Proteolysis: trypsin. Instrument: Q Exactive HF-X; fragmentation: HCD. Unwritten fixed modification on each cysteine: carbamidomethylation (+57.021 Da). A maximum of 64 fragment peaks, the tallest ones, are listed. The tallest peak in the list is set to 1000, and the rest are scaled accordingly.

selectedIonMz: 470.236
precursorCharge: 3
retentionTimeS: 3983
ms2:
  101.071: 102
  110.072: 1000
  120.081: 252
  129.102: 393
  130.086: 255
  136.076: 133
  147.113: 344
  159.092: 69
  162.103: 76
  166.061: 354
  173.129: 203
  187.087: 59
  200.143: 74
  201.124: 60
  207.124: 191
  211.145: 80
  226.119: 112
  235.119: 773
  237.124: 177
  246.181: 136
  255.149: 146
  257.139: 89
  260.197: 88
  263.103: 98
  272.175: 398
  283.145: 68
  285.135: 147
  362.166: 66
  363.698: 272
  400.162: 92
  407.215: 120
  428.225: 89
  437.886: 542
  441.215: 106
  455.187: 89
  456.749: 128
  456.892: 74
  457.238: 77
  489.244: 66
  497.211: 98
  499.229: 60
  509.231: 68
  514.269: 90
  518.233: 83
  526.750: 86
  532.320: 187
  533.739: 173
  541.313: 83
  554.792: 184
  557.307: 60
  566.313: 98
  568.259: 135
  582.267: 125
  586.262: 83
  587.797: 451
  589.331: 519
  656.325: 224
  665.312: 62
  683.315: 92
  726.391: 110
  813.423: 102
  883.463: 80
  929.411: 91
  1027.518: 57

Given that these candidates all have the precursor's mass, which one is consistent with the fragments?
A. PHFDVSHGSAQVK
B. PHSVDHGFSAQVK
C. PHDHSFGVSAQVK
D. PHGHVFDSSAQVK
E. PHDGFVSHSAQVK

A fits best. Matched b and y ions stand at 16 for A, 7 for B, 7 for C, 8 for D and 7 for E.

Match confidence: confident
Fragment matches:
y1 +K	147.113
y2 +V	246.181
y6	589.331
y7 +H	726.391
y7++	363.698
y8 +S	813.423
y8++	407.215
y9++ +V	456.749
y10 +D	1027.518
y11++ +F	587.797
y12++ +H	656.325
y12+++	437.886
b2 +PH	235.119
b4 +FD	497.211
b6 +VS	683.315
b10++	518.233
b11++ +Q	582.267
y1-H2O	129.102
y1-NH3	130.086
b10-H2O++	509.231
a2	207.124
int HF-CO	257.139
int FD	263.103
int HF	285.135
int HFD	400.162
int HFDV	499.229
immonium Q	101.071
immonium H	110.072
immonium F	120.081